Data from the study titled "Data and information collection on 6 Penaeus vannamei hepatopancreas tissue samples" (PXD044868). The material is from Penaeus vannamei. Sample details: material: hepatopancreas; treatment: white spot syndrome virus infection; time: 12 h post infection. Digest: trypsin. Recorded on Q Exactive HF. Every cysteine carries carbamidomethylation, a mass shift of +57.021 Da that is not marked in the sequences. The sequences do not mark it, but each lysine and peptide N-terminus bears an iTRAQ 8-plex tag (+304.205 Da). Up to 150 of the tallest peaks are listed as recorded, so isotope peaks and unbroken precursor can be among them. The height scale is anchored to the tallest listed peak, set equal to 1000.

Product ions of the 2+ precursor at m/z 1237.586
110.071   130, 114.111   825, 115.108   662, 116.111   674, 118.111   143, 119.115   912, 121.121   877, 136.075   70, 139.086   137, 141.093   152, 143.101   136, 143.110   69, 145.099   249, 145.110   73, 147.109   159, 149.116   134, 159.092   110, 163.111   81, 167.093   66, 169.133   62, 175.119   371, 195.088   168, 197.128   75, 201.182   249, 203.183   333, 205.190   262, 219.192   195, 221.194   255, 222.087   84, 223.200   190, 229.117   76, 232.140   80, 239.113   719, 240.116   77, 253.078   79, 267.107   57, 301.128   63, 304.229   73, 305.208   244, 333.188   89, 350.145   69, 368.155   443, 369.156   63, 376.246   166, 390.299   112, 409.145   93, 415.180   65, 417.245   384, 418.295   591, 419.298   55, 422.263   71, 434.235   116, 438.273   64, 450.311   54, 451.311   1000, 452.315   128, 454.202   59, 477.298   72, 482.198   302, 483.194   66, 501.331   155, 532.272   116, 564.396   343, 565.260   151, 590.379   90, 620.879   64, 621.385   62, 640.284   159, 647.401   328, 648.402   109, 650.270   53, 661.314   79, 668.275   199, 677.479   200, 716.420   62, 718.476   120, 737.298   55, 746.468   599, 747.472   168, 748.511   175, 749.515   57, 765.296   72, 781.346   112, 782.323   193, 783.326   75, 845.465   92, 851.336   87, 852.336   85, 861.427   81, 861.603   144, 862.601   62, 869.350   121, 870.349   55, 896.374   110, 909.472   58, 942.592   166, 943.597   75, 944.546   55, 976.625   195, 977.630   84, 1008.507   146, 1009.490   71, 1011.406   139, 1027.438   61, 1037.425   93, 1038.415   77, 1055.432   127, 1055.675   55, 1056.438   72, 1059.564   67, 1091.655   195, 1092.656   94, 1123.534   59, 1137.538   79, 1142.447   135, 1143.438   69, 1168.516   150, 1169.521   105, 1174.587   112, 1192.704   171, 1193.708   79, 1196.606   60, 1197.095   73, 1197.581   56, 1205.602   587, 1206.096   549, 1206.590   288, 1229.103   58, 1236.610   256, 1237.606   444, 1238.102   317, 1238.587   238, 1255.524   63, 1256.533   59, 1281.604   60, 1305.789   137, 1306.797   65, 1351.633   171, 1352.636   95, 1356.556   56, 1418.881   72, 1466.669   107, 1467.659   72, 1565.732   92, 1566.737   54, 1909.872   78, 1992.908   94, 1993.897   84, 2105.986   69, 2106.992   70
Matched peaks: 175.119 = y1 +R; 417.245 = y3 +LE; 532.272 = y4 +D; 661.314 = y5 +E; 861.427 = y7 +TV; 1008.507 = y8 +F; 1137.538 = y9 +E; 1351.633 = y11 +DV; 1565.732 = y13 +VD; 1909.872 = y16 +SQE; 418.295 = b1 +L; 909.472 = b5; 1992.908 = y17-CH4SO; 501.331 = b2-CH4SO; 716.420 = b4-CH4SO; 845.465 = b5-CH4SO; 1059.564 = b7-CH4SO; 1174.587 = b8-CH4SO; 390.299 = a1; 1205.602 = parent-CH4SO²⁺; 114.111 = tag reporter; 115.108 = tag reporter; 116.111 = tag reporter; 118.111 = tag reporter; 119.115 = tag reporter; 121.121 = tag reporter; 419.298 = b1 M+1; 1206.096 = parent-CH4SO²⁺ M+1; 1206.590 = parent-CH4SO²⁺ M+2; 1352.636 = y11 M+1; 1566.737 = y13 M+1; 1993.897 = y17-CH4SO M+1
Top hit: LM[+15.9949]SQEVDDVEFTVEDLER
Reliability: 90%
Close rivals: none close
Chemical formula: C98[13C]7H168N25[15N]O40S | Monoisotopic mass: 2473.1837 Da | Explained intensity: 35% | Bond coverage: 11 of 17 | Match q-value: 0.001 | Protein match: protein-glutamine gamma-glutamyltransferase (B6CGM1) | Residues: 544-561 | Neutral mass: 2473.157 Da | Stretches of unproven order: S3-E5, V6-D7, D8-V9, T12-V13, L16-E17